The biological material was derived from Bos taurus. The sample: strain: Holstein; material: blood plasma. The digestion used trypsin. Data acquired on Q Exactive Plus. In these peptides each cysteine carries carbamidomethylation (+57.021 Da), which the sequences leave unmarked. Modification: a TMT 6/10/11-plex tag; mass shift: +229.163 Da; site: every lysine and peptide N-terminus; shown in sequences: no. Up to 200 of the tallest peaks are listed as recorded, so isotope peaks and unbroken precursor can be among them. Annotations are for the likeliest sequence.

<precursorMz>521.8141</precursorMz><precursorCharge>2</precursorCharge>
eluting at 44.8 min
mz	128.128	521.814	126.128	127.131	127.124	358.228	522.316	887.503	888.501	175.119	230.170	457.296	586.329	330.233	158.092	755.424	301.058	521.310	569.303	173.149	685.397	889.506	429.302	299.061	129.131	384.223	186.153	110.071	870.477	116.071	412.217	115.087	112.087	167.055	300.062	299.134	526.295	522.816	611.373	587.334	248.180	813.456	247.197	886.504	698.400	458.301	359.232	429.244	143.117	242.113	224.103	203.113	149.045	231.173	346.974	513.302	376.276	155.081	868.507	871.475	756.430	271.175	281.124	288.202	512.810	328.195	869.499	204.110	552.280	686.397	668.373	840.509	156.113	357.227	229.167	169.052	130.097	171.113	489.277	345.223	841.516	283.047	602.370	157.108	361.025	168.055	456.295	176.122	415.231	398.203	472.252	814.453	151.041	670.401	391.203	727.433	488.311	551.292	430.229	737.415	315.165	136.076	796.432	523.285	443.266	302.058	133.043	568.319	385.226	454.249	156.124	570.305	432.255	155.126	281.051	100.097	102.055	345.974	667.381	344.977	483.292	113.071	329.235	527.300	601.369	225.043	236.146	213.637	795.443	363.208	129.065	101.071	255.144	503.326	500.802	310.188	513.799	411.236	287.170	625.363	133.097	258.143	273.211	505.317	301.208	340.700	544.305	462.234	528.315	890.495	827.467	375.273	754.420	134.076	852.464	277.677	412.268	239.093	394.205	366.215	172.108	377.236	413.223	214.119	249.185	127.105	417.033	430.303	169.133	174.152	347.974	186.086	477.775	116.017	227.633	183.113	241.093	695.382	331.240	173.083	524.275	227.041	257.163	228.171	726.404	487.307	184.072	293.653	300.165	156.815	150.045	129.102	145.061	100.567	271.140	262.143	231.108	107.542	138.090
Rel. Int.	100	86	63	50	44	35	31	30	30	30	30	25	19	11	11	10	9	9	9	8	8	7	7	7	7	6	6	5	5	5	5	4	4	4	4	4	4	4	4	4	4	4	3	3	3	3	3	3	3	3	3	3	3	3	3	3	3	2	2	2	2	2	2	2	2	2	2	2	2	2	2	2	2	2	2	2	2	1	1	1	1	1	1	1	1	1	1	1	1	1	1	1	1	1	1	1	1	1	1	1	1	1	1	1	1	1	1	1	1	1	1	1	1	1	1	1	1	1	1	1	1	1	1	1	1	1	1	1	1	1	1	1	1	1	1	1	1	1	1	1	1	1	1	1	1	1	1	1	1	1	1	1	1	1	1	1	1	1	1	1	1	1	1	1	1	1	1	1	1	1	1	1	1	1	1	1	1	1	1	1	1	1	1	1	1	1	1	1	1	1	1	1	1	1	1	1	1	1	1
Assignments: 175.119 is y1 +R | 288.202 is y2 +L | 345.223 is y3 +G | 432.255 is y4 +S | 489.277 is y5 +G | 586.329 is y6 +P | 685.397 is y7 +V | 358.228 is b1 +Q | 457.296 is b2 +V | 611.373 is b4 +PG | 698.400 is b5 +S | 755.424 is b6 +G | 868.507 is b7 +L | 157.108 is y1-H2O | 158.092 is y1-NH3 | 271.175 is y2-NH3 | 328.195 is y3-NH3 | 415.231 is y4-NH3 | 472.252 is y5-NH3 | 568.319 is y6-H2O | 569.303 is y6-NH3 | 667.381 is y7-H2O | 668.373 is y7-NH3 | 737.415 is b6-H2O | 330.233 is a1 | 429.302 is a2 | 727.433 is a6 | 840.509 is a7 | 512.810 is parent-H2O++ | 513.302 is parent-NH3++ | 521.814 is parent++ | 143.117 is internal GL-CO | 145.061 is internal GS | 155.081 is internal PG | 171.113 is internal GL | 224.103 is internal PGS-H2O | 242.113 is internal PGS | 258.143 is internal SGL | 299.134 is internal PGSG | 315.165 is internal GSGL | 412.217 is internal PGSGL | 101.071 is immonium Q | 112.087 is immonium R-NH3 | 230.170 is intact tag | 126.128 is reporter | 127.124 is reporter | 127.131 is reporter | 128.128 is reporter | 129.131 is reporter | 176.122 is y1 isotope | 231.173 is intact tag isotope | 331.240 is a1 isotope | 359.232 is b1 isotope | 413.223 is internal PGSGL isotope | 430.303 is a2 isotope | 458.301 is b2 isotope | 513.799 is parent-NH3++ isotope | 522.316 is parent++ isotope | 522.816 is parent++ 2nd isotope | 570.305 is y6-NH3 isotope | 587.334 is y6 isotope | 686.397 is y7 isotope | 756.430 is b6 isotope | 841.516 is a7 isotope
Plausible peptides: {"QVPGSGLR": "firm"}
Formula: C42[13C]4H80N13[15N]O13 | Theoretical neutral mass: 1041.6134 Da | Matched intensity: 71% | Backbone bonds with an ion: 7 of 7 | Residues whose order the peaks leave open: none